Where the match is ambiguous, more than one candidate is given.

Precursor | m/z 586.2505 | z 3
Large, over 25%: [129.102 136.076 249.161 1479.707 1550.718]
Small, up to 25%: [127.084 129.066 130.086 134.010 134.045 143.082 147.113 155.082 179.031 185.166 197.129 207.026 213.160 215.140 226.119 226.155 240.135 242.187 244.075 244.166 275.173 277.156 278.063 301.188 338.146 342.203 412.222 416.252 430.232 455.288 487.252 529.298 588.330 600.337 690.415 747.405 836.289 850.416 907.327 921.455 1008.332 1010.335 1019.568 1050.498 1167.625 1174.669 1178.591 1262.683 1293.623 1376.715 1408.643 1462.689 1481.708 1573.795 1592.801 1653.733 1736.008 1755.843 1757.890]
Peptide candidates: {"CCAADDKEACFAVEGPK": 0.99}
PTMs: none
Error: +1.7 ppm
Backbone bonds with an ion: 16 of 16
Protein match: Albumin (ALB, P02769)
Location: 581-597
Measured neutral mass: 1755.730 Da
What each peak is: y1-H2O at 129.102, y1-NH3 at 130.086, int. AA at 143.082, y1 at 147.113, int. GP at 155.082, a2 at 179.031, b2 at 207.026, y2-H2O at 226.155, y2 at 244.166, b3 at 278.063, y3 at 301.188, y4-H2O at 412.222, y4 at 430.232, y5 at 529.298, y6 at 600.337, y7 at 747.405, b8 at 836.289, y8 at 850.416, b9 at 907.327, y9 at 921.455, b10 at 1010.335, y10 at 1050.498, y11 at 1178.591, y12 at 1293.623, y13 at 1408.643, y15 at 1550.718, y16 at 1653.733

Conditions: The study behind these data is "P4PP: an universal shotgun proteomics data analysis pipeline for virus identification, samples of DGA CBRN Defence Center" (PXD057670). Culture supernatant lysed in LDS buffer with beta-mercaptoethanol, heated, sonicated, bead-disrupted; proteins bound to Sera-Mag beads (SP3), ethanol-washed, on-bead trypsin digestion 15 min at 50°C; LC-MS/MS on Q Exactive. Conditions of this sample: strain: Vero; material: cell culture supernatant; extract: SP3 bead-based trypsin digest. Enzyme used for proteolysis: trypsin. Instrument for these spectra: Q Exactive.